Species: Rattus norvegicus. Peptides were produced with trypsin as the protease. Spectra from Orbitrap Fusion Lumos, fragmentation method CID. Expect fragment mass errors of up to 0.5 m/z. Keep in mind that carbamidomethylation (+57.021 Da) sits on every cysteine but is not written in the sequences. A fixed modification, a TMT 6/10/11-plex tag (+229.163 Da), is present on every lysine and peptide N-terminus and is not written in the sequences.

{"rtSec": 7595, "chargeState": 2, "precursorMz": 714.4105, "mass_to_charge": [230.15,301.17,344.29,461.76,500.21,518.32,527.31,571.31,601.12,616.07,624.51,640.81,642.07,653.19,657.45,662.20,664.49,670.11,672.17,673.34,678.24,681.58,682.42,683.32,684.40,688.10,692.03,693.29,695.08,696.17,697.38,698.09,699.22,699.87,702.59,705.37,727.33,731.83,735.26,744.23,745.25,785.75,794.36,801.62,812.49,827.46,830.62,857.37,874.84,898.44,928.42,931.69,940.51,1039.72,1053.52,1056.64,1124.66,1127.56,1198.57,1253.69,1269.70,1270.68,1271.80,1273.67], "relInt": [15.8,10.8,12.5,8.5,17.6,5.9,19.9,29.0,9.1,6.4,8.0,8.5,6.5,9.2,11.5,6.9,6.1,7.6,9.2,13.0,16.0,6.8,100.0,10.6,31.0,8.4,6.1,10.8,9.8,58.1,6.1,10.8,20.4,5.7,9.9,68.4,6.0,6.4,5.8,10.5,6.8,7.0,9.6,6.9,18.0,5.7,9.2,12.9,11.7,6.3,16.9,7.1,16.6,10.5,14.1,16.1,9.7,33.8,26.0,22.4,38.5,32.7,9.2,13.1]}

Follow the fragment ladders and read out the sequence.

Since the precursor at m/z 714.4105 has charge 2+, its neutral mass is 1426.806 Da.

Starting from water plus a proton (19.018), the y series reads from the C-terminus:
y 744.23: +725.21 = unidentified residues
y 857.37: +113.14 = L/I
y 928.42: +71.05 = A
y 1056.64: +128.22 = Q
y 1127.56: +70.92 = A
Whole peptide (MH+) minus the last y ion: 300.25 = A with the terminal +229.16

b ladder from the N-terminus, baseline proton = 1.007:
b1 301.17: +300.16 = A with the terminal +229.16
b3 500.21: +199.04 = a gap that may be A + Q (this step gives no order)
b4 571.31: +71.10 = A
b5 684.40: +113.09 = L/I
b6 812.49: +128.09 = Q
b7 940.51: +128.02 = Q
b8 1053.52: +113.01 = L/I
b9 1124.66: +71.14 = A
b10 1253.69: +129.03 = E
MH+ less water exceeds the last b ion by 156.11, corresponding to R

Sequence matched: AAQAIQQLAER (theoretical mass 1426.810 Da). Telling L from I takes more than these masses.

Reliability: 0.99
Fragment ions:
301.17: b1
344.29: a2
500.21: b3
571.31: b4
684.40: b5
705.37: parent-H2O++
727.33: y6-NH3
744.23: y6
794.36: b6-H2O
812.49: b6
857.37: y7
928.42: y8
940.51: b7
1053.52: b8
1056.64: y9
1124.66: b9
1127.56: y10
1253.69: b10